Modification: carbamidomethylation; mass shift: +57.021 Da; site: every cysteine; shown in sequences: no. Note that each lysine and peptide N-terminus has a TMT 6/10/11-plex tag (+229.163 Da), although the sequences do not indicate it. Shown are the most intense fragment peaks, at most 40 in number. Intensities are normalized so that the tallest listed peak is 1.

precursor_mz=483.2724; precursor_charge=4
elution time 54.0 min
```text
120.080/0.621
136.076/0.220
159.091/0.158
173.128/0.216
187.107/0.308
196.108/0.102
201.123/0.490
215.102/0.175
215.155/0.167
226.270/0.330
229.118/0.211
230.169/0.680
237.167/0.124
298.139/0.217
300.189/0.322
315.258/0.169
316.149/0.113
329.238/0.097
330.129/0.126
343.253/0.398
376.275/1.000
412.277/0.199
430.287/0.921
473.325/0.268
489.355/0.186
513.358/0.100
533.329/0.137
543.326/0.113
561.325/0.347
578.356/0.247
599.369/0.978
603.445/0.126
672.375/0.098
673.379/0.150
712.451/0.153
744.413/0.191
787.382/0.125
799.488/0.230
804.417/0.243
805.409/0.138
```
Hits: {"ISMQDVDLSLGS[-18.0106]PK": "85%", "none of these": "15%"}
Chemical formula: C79[13C]8H146N18[15N]2O26S
Calculated mass: 1929.0647 Da
Matched intensity: 73%
Cleavages seen: 9 of 13
Species: Homo sapiens
Measured neutral mass: 1929.060 Da
Residues the ladder does not order: Q4-D5, V6-L8, G11-S12
Fragment ions: 173.128 is internal LS-CO, 187.107 is internal DV-CO, 201.123 is internal LS, 215.102 is internal DV, 229.118 is internal DL, 230.169 is cleaved tag, 237.167 is y(2)++, 298.139 is internal DLS-H2O, 300.189 is y(4)++, 315.258 is a(1), 316.149 is internal DLS, 330.129 is internal DVD, 343.253 is b(1), 376.275 is y(1), 412.277 is b(2)-H2O, 430.287 is b(2), 473.325 is y(2), 533.329 is a(3), 561.325 is b(3), 599.369 is y(4), 712.451 is y(5), 787.382 is b(5)-NH3, 799.488 is y(6), 804.417 is b(5)

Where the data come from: Taxon: Homo sapiens. Sample conditions: strain: SaOS-2; material: osteosarcoma cells; tmt mix: MST4 overexpression and empty vector control, three replicates each. enzyme=trypsin. How were the spectra acquired? On Orbitrap Fusion, using HCD.